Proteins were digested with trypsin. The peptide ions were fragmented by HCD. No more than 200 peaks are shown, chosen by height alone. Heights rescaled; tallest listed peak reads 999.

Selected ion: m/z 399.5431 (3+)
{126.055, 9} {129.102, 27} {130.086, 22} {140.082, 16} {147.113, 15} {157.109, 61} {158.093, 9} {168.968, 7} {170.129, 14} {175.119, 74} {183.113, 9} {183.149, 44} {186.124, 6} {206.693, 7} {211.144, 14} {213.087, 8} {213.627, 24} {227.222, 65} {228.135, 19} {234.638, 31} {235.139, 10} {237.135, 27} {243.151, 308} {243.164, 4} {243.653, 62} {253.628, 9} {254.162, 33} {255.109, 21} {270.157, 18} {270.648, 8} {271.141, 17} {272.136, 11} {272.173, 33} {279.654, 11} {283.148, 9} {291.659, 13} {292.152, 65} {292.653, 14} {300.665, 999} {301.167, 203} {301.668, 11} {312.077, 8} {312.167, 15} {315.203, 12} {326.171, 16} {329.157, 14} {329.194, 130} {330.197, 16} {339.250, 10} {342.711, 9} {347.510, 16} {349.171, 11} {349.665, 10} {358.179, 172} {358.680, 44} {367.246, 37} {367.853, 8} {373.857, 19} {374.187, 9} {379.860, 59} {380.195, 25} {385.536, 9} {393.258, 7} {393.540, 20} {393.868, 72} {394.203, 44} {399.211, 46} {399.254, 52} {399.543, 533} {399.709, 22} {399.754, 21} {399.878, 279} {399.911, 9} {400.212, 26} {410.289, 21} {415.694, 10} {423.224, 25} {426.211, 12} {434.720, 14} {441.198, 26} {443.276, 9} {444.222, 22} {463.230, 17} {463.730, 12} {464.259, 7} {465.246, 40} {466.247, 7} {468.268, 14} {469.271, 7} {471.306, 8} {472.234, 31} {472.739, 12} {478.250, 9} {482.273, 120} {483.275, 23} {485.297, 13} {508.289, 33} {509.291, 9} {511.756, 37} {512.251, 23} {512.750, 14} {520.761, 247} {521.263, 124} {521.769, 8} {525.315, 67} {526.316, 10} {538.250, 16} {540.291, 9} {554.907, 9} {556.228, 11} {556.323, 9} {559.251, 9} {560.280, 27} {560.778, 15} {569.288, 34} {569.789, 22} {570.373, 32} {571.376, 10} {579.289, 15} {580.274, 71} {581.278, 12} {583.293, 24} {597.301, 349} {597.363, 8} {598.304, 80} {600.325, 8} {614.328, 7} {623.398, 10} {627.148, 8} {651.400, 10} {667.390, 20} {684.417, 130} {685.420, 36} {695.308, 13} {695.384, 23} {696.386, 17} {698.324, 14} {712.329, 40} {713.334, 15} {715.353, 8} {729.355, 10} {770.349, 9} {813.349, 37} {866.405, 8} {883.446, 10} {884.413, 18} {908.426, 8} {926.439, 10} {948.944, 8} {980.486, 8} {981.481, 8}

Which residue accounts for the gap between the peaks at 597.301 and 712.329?
The gap is 115.028, which matches aspartate (D), residue mass 115.027.

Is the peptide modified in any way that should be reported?
Nope.

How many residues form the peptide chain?
10 residues.

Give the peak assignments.
175.119: y1, 272.173: y2, 329.194: y3, 485.297: y4, 243.151: y4++, 600.325: y5, 300.665: y5++, 715.353: y6, 358.179: y6++, 415.694: y7++, 472.234: y8++, 520.761: y9++, 347.510: y9+++, 254.162: b2, 367.246: b3, 482.273: b4, 597.301: b5, 712.329: b6, 434.720: b7++, 463.230: b8++, 511.756: b9++, 157.109: y1-H2O, 158.093: y1-NH3, 312.167: y3-NH3, 468.268: y4-NH3, 234.638: y4-NH3++, 583.293: y5-NH3, 291.659: y5-H2O++, 292.152: y5-NH3++, 698.324: y6-NH3, 349.171: y6-H2O++, 349.665: y6-NH3++, 813.349: y7-NH3, 926.439: y8-NH3, 512.251: y9-NH3++, 237.135: b2-NH3, 464.259: b4-H2O, 465.246: b4-NH3, 579.289: b5-H2O, 580.274: b5-NH3, 695.308: b6-NH3, 908.426: b8-NH3, 339.250: a3, 393.540: parent-H2O+++, 393.868: parent-NH3+++, 399.543: parent+++, 183.149: internal PI-CO, 211.144: internal PI, 272.136: internal DR, 326.171: internal PID, 329.157: internal DRG, 426.211: internal DRGP, 441.198: internal PIDD, 556.228: internal PIDDD, 235.139: y4-NH3++ iso1, 243.653: y4++ iso1, 292.653: y5-NH3++ iso1, 301.167: y5++ iso1, 301.668: y5++ iso2, 330.197: y3 iso1, 358.680: y6++ iso1, 394.203: parent-NH3+++ iso1, 399.878: parent+++ iso1, 400.212: parent+++ iso2, 463.730: b8++ iso1, 466.247: b4-NH3 iso1, 469.271: y4-NH3 iso1, 472.739: y8++ iso1, 483.275: b4 iso1, 512.750: y9-NH3++ iso1, 521.263: y9++ iso1, 521.769: y9++ iso2, 581.278: b5-NH3 iso1, 598.304: b5 iso1, 713.334: b6 iso1

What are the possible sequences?
RPIDDDRGPR
How sure: firm, 99%